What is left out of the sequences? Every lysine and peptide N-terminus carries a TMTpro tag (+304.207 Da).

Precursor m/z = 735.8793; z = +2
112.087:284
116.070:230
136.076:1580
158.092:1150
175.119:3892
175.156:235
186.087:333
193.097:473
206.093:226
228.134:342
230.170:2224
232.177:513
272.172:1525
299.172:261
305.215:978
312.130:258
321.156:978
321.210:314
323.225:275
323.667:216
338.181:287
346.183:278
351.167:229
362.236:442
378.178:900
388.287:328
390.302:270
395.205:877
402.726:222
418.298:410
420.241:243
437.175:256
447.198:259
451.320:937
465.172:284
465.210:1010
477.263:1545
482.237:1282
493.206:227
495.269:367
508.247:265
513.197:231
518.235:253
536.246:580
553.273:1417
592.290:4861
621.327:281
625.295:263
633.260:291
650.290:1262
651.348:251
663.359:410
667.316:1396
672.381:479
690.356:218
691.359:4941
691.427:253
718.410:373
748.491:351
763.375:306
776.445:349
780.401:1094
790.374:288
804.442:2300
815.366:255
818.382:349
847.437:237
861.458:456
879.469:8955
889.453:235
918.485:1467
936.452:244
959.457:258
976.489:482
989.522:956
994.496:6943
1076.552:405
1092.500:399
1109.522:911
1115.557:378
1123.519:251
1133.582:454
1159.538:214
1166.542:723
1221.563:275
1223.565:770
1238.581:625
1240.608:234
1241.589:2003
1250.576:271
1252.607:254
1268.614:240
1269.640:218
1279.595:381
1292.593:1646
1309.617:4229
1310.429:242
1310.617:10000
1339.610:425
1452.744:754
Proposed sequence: GDDVINASGYR (99%)
Elemental formula: C56[13C]7H100N16[15N]2O22
Calculated mass: 1469.7435 Da
Precursor error: +0.4 ppm
Intensity explained: 58%
From protein: Acyl-coenzyme A synthetase ACSM1, mitochondrial (Acsm1, Q91VA0)
Protein's organism: Mus musculus
Neutral mass: 1469.744 Da
Residues whose order the peaks leave open: none
Peak assignments: {"112.087": "imm(R-NH3)", "136.076": "imm(Y)", "158.092": "y1-NH3", "175.119": "y1", "186.087": "internal NA", "228.134": "internal IN", "299.172": "internal INA", "305.215": "whole tag", "321.156": "y2-NH3", "338.181": "y2", "362.236": "b1", "378.178": "y3-NH3", "395.205": "y3", "465.210": "y4-NH3", "477.263": "b2", "482.237": "y4", "536.246": "y5-NH3", "553.273": "y5", "592.290": "b3", "650.290": "y6-NH3", "667.316": "y6", "691.359": "b4", "763.375": "y7-NH3", "776.445": "a5", "780.401": "y7", "804.442": "b5", "861.458": "y8-H2O", "879.469": "y8", "918.485": "b6", "976.489": "y9-H2O", "989.522": "b7", "994.496": "y9", "1076.552": "b8", "1092.500": "y10-NH3", "1109.522": "y10", "1115.557": "b9-H2O", "1133.582": "b9"}

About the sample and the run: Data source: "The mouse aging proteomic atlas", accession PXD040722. In terms of species, the sample is from Mus musculus. Experimental condition: strain: C57BL/6J; genotype: wild type; mixed in run: ages 6, 15, 24 and 30 months. enzyme=trypsin. Acquired on Orbitrap Fusion Lumos.